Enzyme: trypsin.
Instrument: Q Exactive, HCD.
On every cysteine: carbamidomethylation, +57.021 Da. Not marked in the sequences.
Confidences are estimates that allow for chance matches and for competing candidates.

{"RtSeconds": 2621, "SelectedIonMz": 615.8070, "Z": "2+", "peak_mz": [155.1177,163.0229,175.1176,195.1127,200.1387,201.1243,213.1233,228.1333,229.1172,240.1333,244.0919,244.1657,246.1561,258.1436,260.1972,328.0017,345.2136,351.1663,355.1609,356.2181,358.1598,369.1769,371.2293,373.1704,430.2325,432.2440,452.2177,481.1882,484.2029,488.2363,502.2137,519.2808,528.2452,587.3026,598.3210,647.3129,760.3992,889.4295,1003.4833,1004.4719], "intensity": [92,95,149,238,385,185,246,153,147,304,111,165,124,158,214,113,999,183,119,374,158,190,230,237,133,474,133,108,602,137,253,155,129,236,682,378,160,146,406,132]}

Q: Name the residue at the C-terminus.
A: Arginine, symbol R.

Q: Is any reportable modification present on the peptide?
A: No, none to report.

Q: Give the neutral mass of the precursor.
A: 1229.599 Da, i.e. (m/z − 1.00728) × 2.

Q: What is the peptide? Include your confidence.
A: NLNEITEQNR
How sure: 0.99
Alternatives: none

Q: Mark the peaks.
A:
y1: 175.12
a2: 200.14
b2: 228.13
y4-H2O: 528.25
y5: 647.31
y6: 760.40
y7: 889.43
y8: 1003.48

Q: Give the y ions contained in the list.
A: y1, y5, y6, y7 and y8.

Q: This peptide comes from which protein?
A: Mce/MlaD domain-containing protein (aq_494, O66784), residues 215 to 224.